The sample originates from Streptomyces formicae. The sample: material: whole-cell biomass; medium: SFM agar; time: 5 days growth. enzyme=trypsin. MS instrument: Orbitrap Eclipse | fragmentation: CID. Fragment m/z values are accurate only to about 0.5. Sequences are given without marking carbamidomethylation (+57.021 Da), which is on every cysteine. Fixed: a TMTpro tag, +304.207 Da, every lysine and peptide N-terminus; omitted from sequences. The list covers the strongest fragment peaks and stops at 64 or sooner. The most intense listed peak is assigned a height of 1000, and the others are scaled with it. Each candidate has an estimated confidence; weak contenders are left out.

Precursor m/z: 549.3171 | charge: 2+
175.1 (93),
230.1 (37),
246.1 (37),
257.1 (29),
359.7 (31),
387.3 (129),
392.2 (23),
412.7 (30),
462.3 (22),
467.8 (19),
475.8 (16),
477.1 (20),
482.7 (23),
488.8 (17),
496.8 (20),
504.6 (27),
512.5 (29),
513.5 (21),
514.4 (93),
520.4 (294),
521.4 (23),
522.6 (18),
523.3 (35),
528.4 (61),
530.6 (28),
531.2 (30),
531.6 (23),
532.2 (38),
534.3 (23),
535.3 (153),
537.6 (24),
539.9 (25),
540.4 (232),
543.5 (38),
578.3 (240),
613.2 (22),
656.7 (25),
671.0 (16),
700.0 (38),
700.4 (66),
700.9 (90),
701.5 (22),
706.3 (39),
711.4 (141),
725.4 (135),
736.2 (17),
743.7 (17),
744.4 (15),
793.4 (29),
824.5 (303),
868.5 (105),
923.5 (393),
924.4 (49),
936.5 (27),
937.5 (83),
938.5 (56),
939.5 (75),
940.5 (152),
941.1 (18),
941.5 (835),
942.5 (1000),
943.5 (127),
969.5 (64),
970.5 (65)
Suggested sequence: SGEFVVR
Estimated probability: 0.95
Modified residues: only the fixed ones; Calculated mass: 1096.6201 Da; Backbone bonds with an ion: 5 of 6; Taxon: Streptomyces formicae; Neutral mass: 1096.620 Da
Fragment assignments:
175.1: y1
520.4: y4
706.3: y6
392.2: b1
578.3: b3
725.4: b4
824.5: b5
923.5: b6
257.1: y2-NH3
540.4: parent-H2O²⁺
521.4: y4 iso1
924.4: b6 iso1